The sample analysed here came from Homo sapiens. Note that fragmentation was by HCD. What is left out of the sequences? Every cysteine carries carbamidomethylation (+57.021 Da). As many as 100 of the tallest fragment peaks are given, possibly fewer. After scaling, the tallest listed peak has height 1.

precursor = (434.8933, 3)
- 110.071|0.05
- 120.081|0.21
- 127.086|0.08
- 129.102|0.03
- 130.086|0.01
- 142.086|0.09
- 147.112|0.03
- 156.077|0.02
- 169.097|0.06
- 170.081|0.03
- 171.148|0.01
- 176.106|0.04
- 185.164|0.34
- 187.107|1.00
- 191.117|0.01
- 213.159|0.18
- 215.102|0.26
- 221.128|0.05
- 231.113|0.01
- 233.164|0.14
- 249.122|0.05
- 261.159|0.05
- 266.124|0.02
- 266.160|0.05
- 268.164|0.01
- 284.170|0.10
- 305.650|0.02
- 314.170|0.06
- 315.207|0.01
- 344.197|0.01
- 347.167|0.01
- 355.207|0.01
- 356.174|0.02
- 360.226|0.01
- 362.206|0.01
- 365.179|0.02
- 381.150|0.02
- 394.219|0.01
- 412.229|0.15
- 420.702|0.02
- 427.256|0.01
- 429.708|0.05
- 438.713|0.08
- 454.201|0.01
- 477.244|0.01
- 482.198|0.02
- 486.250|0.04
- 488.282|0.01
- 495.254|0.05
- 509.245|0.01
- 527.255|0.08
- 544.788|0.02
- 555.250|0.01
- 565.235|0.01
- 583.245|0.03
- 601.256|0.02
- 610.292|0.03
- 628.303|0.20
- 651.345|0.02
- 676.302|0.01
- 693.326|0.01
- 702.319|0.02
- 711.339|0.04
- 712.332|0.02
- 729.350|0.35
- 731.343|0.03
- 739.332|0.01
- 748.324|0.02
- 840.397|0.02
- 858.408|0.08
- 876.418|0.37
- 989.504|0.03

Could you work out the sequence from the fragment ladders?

Since the precursor at m/z 434.8933 has charge 3+, its neutral mass is 1301.658 Da.

Series: y; read from: C-terminus; start: water plus a proton (19.018):
y1 147.112: +128.094 = K
y2 284.170: +137.058 = H
y3 355.207: +71.037 = A
y4 412.229: +57.022 = G
y5 527.255: +115.026 = D
y6 628.303: +101.048 = T
y7 729.350: +101.047 = T
y8 876.418: +147.068 = F
y9 989.504: +113.086 = L/I
MH+ exceeds the last y ion by 313.16, corresponding to a gap of unknown composition

b-ion series, N-terminus onward, starting at 1.007 (a proton):
b2 215.102: +214.095 = possibly D + V
b3 314.170: +99.068 = V
b4 427.256: +113.086 = L/I

So far the sequence reads [214.095 Da]VLFTTDGAHK, with masses in place of the unread parts. Any L could be I.

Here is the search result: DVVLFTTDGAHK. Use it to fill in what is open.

DV weighs 214.095, for the gap of 214.095.
Total: 1301.662 Da calculated, 1301.658 Da from the precursor.

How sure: 0.99
Peak identities: 110.07 -> imm(H), 120.08 -> imm(F), 129.10 -> y1-H2O, 130.09 -> y1-NH3, 147.11 -> y1, 185.16 -> internal-VL-CO, 187.11 -> a2, 213.16 -> internal-VL, 215.10 -> b2, 221.13 -> internal-FT-CO, 231.11 -> internal-FT-H2O, 233.16 -> internal-LF-CO, 249.12 -> internal-FT, 261.16 -> internal-LF, 266.12 -> internal-GAH, 266.16 -> y2-H2O, 284.17 -> y2, 305.65 -> y6-H2O(2+), 314.17 -> b3, 344.20 -> internal-LFT-H2O, 355.21 -> y3, 356.17 -> y7-H2O(2+), 360.23 -> internal-VLF, 362.21 -> internal-LFT, 365.18 -> y7(2+), 381.15 -> internal-DGAH, 394.22 -> y4-H2O, 412.23 -> y4, 427.26 -> b4, 429.71 -> y8-H2O(2+), 438.71 -> y8(2+), 486.25 -> y9-H2O(2+), 495.25 -> y9(2+), 509.25 -> y5-H2O, 527.26 -> y5, 544.79 -> y10(2+), 610.29 -> y6-H2O, 628.30 -> y6, 711.34 -> y7-H2O, 729.35 -> y7, 858.41 -> y8-H2O, 876.42 -> y8, 989.50 -> y9